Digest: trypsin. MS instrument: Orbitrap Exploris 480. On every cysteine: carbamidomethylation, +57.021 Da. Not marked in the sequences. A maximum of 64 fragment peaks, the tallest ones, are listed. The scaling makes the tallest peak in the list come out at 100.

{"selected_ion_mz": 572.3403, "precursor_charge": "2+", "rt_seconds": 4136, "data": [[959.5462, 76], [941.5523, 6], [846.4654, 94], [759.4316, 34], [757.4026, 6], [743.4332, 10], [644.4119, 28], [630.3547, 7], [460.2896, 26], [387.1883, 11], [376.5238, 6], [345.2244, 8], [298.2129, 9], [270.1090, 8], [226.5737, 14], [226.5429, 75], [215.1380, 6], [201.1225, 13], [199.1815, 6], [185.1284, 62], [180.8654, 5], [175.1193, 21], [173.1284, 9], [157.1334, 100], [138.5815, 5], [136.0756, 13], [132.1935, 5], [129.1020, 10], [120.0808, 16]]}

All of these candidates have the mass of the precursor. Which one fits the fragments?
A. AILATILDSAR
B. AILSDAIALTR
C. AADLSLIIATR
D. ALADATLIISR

(B)
Series b and y, matched ions: 5 for A, 8 for B, 2 for C and 3 for D.

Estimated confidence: 99%
Interpreted peaks:
175.1193 → y1+
460.2896 → y4+
644.4119 → y6+
759.4316 → y7+
846.4654 → y8+
959.5462 → y9+
185.1284 → b2+
298.2129 → b3+
941.5523 → y9-H2O+
157.1334 → a2+
173.1284 → internal-LS-CO
201.1225 → internal-LS
215.1380 → internal-LT
387.1883 → internal-LSDA